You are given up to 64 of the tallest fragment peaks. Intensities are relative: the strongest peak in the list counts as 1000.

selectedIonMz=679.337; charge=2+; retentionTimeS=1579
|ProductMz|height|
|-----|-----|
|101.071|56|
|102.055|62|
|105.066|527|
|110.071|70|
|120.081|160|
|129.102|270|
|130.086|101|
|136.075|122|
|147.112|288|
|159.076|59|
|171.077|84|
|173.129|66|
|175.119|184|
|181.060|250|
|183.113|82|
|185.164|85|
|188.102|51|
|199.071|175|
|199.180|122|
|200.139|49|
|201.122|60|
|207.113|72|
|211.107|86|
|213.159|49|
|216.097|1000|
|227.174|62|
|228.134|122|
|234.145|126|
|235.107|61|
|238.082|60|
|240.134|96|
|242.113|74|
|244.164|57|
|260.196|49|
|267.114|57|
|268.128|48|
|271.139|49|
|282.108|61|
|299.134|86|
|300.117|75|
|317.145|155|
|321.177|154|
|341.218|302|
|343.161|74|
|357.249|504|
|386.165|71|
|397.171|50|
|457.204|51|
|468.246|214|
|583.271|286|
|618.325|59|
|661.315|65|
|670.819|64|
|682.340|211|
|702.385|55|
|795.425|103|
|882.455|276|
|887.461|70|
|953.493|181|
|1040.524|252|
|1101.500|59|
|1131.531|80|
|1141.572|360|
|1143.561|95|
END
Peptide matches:
* LNNENADMVPLK (prob. 90%)
Calculated monoisotopic mass: 1356.6708 Da
Intensity explained: 18%
Cleavages seen: 6 of 11
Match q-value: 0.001
Source protein: (thale cress) hypothetical protein (AT9943_LOCUS14861, A0A7G2EW99)
Organism: Arabidopsis thaliana
Measured neutral mass: 1356.659 Da
Order not shown by the fragments: L1-N2, N3-E4, N5-A6, D7-V9
Explained peaks: 102.055: imm. E; 129.102: y1-H2O+; 130.086: y1-NH3+; 147.112: y1+; 200.139: a2+; 211.107: b2-NH3+; 228.134: b2+; 260.196: y2+; 357.249: y3+; 702.385: y6+; 887.461: y8+
Apparently also in the isolation window: SQTSASLVDFSSK, 2+, precursor 678.84. Ions: 216.097: b2+; 234.145: y2+; 317.145: b3+; 321.177: y3+; 468.246: y4+; 583.271: y5+; 682.340: y6+; 795.425: y7+; 882.455: y8+; 953.493: y9+; 1040.524: y10+; 1141.572: y11+

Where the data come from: The sample analysed here came from Arabidopsis thaliana. Conditions of this sample: material: anthers; time: flower stage 12-15; genotype: QQS overexpression (35S:QQS-Flag); extract: anti-FLAG immunoprecipitation. Digestion enzyme: trypsin. Which instrument and fragmentation? LTQ and HCD.